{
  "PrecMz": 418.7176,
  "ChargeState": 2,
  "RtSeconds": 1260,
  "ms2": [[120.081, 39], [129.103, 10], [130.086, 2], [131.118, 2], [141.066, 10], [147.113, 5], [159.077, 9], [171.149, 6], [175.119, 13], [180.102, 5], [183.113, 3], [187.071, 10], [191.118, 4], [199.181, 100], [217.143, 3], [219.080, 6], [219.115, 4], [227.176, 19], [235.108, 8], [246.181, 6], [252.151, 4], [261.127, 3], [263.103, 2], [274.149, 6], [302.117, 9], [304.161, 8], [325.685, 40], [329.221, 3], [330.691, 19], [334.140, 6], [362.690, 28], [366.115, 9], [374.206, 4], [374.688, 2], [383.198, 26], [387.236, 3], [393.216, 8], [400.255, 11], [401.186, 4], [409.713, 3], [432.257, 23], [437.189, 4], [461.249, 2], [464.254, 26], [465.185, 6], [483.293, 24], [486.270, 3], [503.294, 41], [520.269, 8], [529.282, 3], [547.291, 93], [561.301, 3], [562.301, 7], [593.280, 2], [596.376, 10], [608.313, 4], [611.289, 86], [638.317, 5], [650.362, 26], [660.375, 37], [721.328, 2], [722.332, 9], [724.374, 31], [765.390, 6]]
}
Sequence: ADFAKER
Confidence: secure
Alternatives: none
Mods: none; Monoisotopic mass: 835.4188 Da; Precursor mass error: +2.2 ppm; Explained intensity: 28%; Bond coverage: 6 of 6; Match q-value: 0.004
Annotation: 120.081 (Imm-F), 159.077 (a(2)), 175.119 (y(1)), 187.071 (b(2)), 252.151 (y(4) 2+), 304.161 (y(2)), 325.685 (y(5) 2+), 334.140 (b(3)), 374.688 (y(6)-NH3 2+), 383.198 (y(6) 2+), 409.713 (prec-H2O 2+), 432.257 (y(3)), 486.270 (y(4)-NH3), 503.294 (y(4)), 650.362 (y(5)), 765.390 (y(6))

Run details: Organism: Homo sapiens. The proteins had been digested by trypsin. The peptide ions were fragmented by HCD; the mass spectrometer was Q Exactive.